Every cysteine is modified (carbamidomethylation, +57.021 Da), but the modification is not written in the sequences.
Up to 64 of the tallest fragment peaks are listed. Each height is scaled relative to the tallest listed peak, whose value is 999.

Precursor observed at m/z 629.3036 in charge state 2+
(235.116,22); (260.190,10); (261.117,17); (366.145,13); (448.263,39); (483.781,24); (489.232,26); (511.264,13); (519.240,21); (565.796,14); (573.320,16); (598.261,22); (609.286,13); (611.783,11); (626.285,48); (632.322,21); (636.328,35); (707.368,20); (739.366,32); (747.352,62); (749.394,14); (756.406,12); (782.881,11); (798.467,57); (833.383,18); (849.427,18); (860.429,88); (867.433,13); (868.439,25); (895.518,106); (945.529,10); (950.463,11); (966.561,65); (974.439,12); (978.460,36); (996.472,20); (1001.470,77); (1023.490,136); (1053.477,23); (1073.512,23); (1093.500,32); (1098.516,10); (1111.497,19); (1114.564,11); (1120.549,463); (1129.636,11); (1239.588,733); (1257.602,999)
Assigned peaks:
y4 519.240
y5 +I 632.322
y6 +D 747.352
y7 +L 860.429
y8 +Y 1023.490
y9 +P 1120.549
b2 +HP 235.116
b4 +YL 511.264
b5 +D 626.285
b6 +I 739.366
b7 +Q 867.433
b8 +E 996.472
b9 +D 1111.497
b7-18 849.427
b8-18 978.460
b9-18 1093.500
precursor 1257.602
internal-PYLD 489.232
Ranking:
1. HPYLDIQEDK	0.99
PTMs: none | Intensity explained: 59% | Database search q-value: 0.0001

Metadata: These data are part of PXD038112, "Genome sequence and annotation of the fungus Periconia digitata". Species sampled: Periconia digitata. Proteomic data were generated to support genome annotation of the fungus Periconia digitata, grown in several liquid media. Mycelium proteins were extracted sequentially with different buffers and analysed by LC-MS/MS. The sample: strain: Y3 (CNCM I-4278); material: mycelium. The proteins were cleaved with trypsin. The experiment used timsTOF Pro as its mass spectrometer.